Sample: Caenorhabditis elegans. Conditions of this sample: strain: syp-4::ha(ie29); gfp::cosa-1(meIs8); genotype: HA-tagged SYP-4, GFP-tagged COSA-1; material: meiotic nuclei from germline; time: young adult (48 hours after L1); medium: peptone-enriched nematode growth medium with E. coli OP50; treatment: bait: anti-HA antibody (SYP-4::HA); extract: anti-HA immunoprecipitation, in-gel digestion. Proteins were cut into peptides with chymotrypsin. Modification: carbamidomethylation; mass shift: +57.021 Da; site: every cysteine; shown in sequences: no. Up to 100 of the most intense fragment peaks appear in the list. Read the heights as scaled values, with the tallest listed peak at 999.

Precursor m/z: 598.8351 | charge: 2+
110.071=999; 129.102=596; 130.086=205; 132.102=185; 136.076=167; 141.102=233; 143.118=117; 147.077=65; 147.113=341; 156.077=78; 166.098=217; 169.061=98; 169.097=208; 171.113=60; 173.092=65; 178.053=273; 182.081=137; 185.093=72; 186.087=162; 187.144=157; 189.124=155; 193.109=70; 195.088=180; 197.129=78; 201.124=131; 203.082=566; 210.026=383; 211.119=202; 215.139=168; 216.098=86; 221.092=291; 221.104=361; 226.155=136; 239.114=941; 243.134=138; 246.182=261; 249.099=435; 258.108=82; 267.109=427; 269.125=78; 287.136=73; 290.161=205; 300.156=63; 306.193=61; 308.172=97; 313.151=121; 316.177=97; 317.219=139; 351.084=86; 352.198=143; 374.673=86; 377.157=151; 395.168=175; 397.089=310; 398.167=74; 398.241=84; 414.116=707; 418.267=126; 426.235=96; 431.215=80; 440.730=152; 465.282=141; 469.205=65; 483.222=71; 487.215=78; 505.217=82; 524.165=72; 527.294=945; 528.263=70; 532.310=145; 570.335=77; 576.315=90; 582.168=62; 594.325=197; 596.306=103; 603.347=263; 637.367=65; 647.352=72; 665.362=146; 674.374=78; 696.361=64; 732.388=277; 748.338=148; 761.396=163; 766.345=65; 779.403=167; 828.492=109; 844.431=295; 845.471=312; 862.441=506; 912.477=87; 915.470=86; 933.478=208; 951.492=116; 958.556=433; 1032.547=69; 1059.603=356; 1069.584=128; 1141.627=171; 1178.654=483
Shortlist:
* HTLIEANTAVK - 0.99
Modifications: none | Molecular formula: C52H89N15O17 | Monoisotopic mass: 1195.6561 Da | Mass error: -0.4 ppm | Taxon: Caenorhabditis elegans | Order not shown by the fragments: none
Peak annotations:
110.07,imm H
239.11,b2
129.10,y1-H2O
862.44,b8-H2O
958.56,y9
221.10,b2-H2O
1059.60,y10
147.11,y1
845.47,y8
732.39,y7
603.35,y6
246.18,y2
933.48,b9-H2O
130.09,y1-NH3
211.12,a2
594.33,b5
779.40,b7
761.40,b7-H2O
440.73,b8 2+
665.36,b6
532.31,y5
352.20,b3
465.28,b4
317.22,y3
418.27,y4
951.49,b9
576.32,b5-H2O
269.13,int ANT-H2O
287.14,int ANT
647.35,b6-H2O
1032.55,b10-H2O
637.37,a6